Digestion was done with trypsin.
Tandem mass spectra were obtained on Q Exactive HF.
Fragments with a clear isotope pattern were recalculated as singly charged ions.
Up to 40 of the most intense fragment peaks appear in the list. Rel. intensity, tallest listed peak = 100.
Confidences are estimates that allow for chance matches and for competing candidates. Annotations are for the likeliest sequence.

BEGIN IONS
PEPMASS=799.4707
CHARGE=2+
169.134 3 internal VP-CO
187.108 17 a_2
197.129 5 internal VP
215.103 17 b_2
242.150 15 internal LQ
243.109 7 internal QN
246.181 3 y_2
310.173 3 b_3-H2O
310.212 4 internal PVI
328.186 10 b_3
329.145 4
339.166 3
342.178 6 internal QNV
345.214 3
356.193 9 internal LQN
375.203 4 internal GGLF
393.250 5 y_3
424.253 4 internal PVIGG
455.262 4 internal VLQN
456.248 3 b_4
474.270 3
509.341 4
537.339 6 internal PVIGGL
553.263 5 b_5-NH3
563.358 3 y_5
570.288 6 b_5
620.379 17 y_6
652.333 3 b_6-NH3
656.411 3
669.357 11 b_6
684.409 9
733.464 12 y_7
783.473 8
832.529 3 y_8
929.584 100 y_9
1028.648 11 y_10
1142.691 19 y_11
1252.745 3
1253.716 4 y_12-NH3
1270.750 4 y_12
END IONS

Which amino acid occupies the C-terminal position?
K, that is, lysine.

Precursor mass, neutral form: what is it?
Subtract 1.00728 from the m/z and multiply the result by 2: 1596.927 Da.

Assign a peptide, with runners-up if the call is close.
DVLQNVPVIGGLFVK
Estimated probability: 99%

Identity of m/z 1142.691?
m/z 1142.691 is y_11: the last 11 residues (NVPVIGGLFVK), charge 1+.